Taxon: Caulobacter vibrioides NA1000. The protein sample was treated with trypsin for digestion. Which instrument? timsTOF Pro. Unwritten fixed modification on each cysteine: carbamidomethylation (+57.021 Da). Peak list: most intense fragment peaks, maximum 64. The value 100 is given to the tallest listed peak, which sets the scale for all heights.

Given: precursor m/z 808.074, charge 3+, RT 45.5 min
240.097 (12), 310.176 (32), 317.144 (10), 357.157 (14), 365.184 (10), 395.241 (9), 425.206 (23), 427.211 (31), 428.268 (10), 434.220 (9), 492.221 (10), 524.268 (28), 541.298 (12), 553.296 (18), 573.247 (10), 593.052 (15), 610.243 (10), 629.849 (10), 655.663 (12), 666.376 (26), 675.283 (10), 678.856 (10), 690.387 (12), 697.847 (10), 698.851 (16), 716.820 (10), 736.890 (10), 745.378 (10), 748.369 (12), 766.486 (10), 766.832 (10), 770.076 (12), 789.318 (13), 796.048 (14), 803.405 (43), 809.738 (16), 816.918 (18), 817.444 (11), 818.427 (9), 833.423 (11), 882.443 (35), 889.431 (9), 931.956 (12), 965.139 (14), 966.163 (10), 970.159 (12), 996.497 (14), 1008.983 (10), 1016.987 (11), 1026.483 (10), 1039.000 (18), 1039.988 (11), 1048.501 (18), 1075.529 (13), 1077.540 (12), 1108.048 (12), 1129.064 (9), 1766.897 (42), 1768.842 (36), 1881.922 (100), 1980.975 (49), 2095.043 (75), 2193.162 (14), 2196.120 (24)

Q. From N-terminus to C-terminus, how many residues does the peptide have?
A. Number of residues: 22.

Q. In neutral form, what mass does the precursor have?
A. First m/z − 1.00728, then × 3: 2421.200 Da.

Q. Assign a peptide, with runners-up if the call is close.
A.
1) LDVNVDTGLTADDWAAVIKDYK 0.99

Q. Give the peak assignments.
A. 310.18 -> y2, 425.21 -> y3, 524.27 -> b5-NH3, 541.30 -> b5, 553.30 -> y4, 666.38 -> y5, 697.85 -> y12(2+), 748.37 -> y13(2+), 833.42 -> y15(2+), 1039.00 -> y19-H2O(2+), 1048.50 -> b20-NH3(2+), 1766.90 -> y16, 1881.92 -> y17, 1980.98 -> y18, 2095.04 -> y19

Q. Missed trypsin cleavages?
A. 1 altogether: after K19.

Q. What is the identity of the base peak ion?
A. m/z 1881.922 is assigned as y17, that is, the last 17 residues (DTGLTADDWAAVIKDYK), charge 1+.

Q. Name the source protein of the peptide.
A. Pyruvate, phosphate dikinase (CCNA_01538, A0A0H3C7L8), residues 174 to 195.

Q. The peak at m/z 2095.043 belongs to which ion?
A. The peak at m/z 2095.043 belongs to y19, i.e. the last 19 residues (NVDTGLTADDWAAVIKDYK), charge 1+.